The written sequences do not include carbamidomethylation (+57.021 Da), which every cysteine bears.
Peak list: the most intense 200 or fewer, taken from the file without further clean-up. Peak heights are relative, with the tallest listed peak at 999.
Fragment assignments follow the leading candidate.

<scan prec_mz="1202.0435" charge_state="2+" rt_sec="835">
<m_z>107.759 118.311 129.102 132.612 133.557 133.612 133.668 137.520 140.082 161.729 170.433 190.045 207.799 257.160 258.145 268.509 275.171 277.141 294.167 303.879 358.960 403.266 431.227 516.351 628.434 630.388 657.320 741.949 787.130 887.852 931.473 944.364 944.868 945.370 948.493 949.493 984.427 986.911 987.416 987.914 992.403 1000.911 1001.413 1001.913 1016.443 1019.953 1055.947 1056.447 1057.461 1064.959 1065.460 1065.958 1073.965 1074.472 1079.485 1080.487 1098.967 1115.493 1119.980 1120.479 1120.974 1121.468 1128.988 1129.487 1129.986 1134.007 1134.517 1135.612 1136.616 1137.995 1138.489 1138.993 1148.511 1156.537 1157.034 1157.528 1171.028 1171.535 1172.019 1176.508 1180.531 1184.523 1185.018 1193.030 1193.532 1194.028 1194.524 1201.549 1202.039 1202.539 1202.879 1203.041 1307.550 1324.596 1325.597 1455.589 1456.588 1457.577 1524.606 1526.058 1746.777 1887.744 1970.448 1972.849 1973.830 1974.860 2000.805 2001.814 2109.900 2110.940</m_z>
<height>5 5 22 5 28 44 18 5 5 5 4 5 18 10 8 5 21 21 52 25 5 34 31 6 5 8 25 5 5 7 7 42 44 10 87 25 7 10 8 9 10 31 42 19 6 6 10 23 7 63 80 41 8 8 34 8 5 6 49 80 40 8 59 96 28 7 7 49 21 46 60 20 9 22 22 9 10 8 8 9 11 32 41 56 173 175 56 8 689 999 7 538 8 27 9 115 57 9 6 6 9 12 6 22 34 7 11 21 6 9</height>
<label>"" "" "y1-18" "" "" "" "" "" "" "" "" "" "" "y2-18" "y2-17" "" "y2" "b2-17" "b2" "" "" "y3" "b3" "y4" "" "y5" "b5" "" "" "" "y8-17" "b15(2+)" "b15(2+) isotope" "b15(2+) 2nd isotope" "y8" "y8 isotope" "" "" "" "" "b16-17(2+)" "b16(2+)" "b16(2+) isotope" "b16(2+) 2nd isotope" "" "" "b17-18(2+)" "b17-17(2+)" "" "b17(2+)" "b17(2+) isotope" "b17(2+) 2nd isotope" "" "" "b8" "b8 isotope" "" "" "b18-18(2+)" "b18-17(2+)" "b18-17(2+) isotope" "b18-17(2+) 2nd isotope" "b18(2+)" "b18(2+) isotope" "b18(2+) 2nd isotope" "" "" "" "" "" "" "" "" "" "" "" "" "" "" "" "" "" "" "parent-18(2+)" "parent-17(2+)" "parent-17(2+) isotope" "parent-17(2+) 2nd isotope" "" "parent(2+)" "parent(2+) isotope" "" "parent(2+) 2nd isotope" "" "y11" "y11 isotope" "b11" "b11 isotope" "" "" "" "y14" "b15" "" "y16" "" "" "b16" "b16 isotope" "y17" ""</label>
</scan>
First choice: HRHPECYVCTDCGTNLKQK, 98%
Monoisotopic mass: 2402.0678 Da
Explained intensity: 84%
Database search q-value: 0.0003
Organism: Homo sapiens

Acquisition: Sample source (organism): Homo sapiens. Sample conditions: material: right atrium biopsy; clinical group: mitral valve regurgitation; fraction: 6. Protein digestion was performed with trypsin. The fragmentation method was HCD, and the measurements were made on Q Exactive.